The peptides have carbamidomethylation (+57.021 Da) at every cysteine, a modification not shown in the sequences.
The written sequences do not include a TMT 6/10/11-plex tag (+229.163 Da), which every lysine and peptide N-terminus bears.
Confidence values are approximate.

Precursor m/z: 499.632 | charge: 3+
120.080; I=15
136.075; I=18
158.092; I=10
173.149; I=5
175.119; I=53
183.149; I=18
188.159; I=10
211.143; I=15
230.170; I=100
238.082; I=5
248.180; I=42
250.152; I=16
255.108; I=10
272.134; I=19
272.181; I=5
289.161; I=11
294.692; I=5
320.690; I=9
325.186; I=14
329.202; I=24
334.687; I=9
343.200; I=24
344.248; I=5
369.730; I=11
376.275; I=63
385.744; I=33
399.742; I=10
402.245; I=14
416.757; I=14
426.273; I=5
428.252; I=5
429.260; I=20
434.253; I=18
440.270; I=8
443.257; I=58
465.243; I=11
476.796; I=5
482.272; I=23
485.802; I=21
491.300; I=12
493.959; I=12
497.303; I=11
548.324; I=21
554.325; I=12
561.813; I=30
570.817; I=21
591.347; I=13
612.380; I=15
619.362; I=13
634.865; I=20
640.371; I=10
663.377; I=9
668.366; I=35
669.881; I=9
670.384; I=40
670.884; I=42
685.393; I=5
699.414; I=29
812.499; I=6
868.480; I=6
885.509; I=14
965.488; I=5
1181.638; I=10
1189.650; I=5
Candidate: RQGNLSLPLNR (0.99)
PTMs: only the fixed ones; Theoretical neutral mass: 1495.8786 Da; Share of listed intensity explained: 47%; Cleavages seen: 7 of 10; Protein match: NAD kinase 2, mitochondrial (NADK2, Q4G0N4); Order not fixed by the main ion series: R1-N4
Peak annotations: 175.12 = y1 | 289.16 = y2 | 402.25 = y3 | 250.15 = y4^2+ | 612.38 = y5 | 699.41 = y6 | 812.50 = y7 | 685.39 = b4 | 343.20 = b4^2+ | 399.74 = b5^2+ | 885.51 = b6 | 443.26 = b6^2+ | 548.32 = b8^2+ | 158.09 = y1-17 | 272.13 = y2-17 | 482.27 = y4-17 | 497.30 = b2-17 | 554.33 = b3-17 | 668.37 = b4-17 | 334.69 = b4-17^2+ | 868.48 = b6-17 | 434.25 = b6-18^2+ | 493.96 = parent-17^3+ | 325.19 = int. PLN | 428.25 = int. NLSL | 230.17 = cleaved tag

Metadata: Biological source: Homo sapiens. Recorded for this sample: material: lung tissue; clinical group: never-smoker lung adenocarcinoma without EGFR or ALK alteration; extract: tryptic peptides, high-pH reversed-phase fraction, global proteome; fraction: 24. Digested with trypsin. The peptide ions were fragmented by HCD; the mass spectrometer was Q Exactive.